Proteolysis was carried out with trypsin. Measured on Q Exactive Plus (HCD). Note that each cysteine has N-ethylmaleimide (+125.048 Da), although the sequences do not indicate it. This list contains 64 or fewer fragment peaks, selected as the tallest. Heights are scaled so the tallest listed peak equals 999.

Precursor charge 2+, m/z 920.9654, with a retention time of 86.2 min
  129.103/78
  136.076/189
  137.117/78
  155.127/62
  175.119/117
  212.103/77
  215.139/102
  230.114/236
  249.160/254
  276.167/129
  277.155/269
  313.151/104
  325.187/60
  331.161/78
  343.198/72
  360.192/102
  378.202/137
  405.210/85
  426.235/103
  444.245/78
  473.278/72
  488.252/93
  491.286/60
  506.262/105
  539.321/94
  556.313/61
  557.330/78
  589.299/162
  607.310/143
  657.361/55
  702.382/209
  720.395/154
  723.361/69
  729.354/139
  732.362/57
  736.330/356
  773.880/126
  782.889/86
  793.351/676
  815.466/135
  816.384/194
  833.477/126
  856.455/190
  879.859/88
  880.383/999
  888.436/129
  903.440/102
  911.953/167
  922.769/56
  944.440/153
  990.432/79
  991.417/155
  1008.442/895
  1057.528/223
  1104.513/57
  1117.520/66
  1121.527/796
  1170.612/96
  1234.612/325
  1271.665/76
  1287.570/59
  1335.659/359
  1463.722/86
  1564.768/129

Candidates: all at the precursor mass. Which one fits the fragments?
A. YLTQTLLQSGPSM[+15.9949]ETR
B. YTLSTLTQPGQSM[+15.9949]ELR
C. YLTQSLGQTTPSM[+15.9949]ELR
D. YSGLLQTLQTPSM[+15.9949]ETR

YLTQTLLQSGPSM[+15.9949]ETR, choice A. b and y ions that find a matching peak: 20 for A, 4 for B, 9 for C and 4 for D.

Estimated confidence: 0.99
Identified fragments: 136.076 Y immonium | 175.119 y(1) | 212.103 TQ-H2O internal | 215.139 LT internal | 230.114 TQ internal | 249.160 a(2) | 276.167 y(2) | 277.155 b(2) | 313.151 TQT-H2O internal | 325.187 LTQ-H2O internal | 331.161 TQT internal | 343.198 LTQ internal | 360.192 b(3)-H2O | 378.202 b(3) | 405.210 y(3) | 444.245 LTQT internal | 488.252 b(4)-H2O | 506.262 b(4) | 589.299 b(5)-H2O | 607.310 b(5) | 702.382 b(6)-H2O | 720.395 b(6) | 723.361 y(13)-H2O 2+ | 729.354 y(7)-CH4SO | 732.362 y(13) 2+ | 736.330 y(6) | 773.880 y(14)-H2O 2+ | 782.889 y(14) 2+ | 793.351 y(7) | 815.466 b(7)-H2O | 816.384 y(8)-CH4SO | 833.477 b(7) | 880.383 y(8) | 911.953 precursor-H2O 2+ | 944.440 y(9)-CH4SO | 990.432 y(9)-H2O | 991.417 y(9)-NH3 | 1008.442 y(9) | 1057.528 y(10)-CH4SO | 1121.527 y(10) | 1170.612 y(11)-CH4SO | 1234.612 y(11) | 1271.665 b(12)-H2O | 1335.659 y(12) | 1463.722 y(13) | 1564.768 y(14)